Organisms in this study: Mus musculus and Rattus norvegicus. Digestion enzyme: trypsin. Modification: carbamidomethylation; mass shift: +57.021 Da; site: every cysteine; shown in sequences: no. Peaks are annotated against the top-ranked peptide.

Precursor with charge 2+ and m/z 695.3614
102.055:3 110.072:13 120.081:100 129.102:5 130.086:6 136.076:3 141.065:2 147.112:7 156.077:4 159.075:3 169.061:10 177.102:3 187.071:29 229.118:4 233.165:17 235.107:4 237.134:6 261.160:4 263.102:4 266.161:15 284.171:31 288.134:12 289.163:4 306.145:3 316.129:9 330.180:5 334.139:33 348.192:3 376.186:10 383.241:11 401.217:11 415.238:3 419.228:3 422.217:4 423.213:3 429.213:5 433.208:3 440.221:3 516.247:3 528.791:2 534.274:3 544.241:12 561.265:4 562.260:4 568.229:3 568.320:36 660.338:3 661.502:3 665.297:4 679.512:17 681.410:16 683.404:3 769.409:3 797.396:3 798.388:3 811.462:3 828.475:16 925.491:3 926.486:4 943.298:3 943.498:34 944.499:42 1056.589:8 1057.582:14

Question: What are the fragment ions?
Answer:
mz,ion
120.081,imm(F)
568.320,y5
943.498,y8
334.139,b3
284.171,y2
187.071,b2
233.165,internal FI-CO
828.475,y7
681.410,y6
266.161,y2-H2O
110.072,imm(H)
544.241,b5-H2O
383.241,y3
169.061,b2-H2O
376.186,internal FID
316.129,b3-H2O
1056.589,y9
147.112,y1
130.086,y1-NH3
237.134,internal VH
429.213,b4-H2O
129.102,y1-H2O
562.260,b5
926.486,y8-NH3
235.107,internal DF-CO
229.118,internal ID
263.102,internal DF
261.160,internal FI
422.217,internal GQVH
925.491,y8-H2O
433.208,internal GFID
306.145,a3
159.075,a2
102.055,a1
528.791,y9^2

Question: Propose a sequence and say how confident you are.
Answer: EGFIDFIGQVHK
Estimated probability: 0.99
Other possibilities: -

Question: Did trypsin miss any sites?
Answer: No site was missed.

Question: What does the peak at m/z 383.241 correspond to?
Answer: The peak at m/z 383.241 is assigned to y3, which represents the last 3 residues (VHK), charge 1+.

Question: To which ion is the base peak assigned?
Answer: That's imm(F) at m/z 120.081, in other words the immonium ion of phenylalanine.

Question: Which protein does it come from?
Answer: Receptor-type tyrosine-protein phosphatase S (Ptprs, B0V2N1, Mus musculus), residues 1813 to 1824 (other genes whose proteins hold it: 12).